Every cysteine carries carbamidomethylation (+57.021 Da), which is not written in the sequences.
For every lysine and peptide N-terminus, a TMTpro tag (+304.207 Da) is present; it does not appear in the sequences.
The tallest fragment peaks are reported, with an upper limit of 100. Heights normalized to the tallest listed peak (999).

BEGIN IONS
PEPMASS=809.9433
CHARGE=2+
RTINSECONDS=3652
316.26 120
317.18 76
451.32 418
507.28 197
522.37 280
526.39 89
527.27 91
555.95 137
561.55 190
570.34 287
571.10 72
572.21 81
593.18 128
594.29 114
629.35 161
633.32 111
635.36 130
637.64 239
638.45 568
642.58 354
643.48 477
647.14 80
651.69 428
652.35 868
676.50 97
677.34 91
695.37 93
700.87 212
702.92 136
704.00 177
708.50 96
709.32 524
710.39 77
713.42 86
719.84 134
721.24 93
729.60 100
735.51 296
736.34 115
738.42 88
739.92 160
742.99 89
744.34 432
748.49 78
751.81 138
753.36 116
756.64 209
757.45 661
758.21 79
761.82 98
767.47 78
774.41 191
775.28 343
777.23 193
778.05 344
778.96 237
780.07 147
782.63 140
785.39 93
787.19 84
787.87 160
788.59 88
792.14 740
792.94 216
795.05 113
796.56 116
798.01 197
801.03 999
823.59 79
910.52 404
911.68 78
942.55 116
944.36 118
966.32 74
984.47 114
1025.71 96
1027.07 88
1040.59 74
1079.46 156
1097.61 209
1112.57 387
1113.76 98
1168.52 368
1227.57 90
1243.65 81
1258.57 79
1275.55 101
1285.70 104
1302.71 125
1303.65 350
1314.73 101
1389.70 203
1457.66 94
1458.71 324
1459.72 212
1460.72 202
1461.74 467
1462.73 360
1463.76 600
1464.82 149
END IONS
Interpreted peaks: 451.32: y1; 522.37: y2; 635.36: y3; 823.59: y5; 910.52: y6; 1112.57: y8; 1227.57: y9; 507.28: b2; 594.29: b3; 709.32: b4; 984.47: b7; 1097.61: b8; 1168.52: b9; 966.32: b7-H2O; 1079.46: b8-H2O; 801.03: prec-H2O²⁺; 710.39: b4 13C; 911.68: y6 13C; 1113.76: y8 13C
What it could be:
* SDSDSSTLAK (99%)
Modified residues: only the fixed ones
Molecular formula: C55[13C]14H117N13[15N]4O26
Calculated mass: 1617.8707 Da
Error: +0.8 ppm
Share of listed intensity explained: 23%
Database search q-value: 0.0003
Protein: Protein WWC2 (WWC2, Q6AWC2)

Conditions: The biological source of the sample is Homo sapiens. Sample details: strain: HEK293; material: streptavidin pulldown of cell lysate; extract: biotinylated proteins (BASU proximity labelling, streptavidin enrichment); mixed conditions: ZIKV sfRNA-BoxB or control RNA motif, Zika virus or mock infection. Protease for the digest: trypsin. Fragmentation by CID; spectra measured on Q Exactive HF. MS2 resolution: low (0.5 m/z tolerance).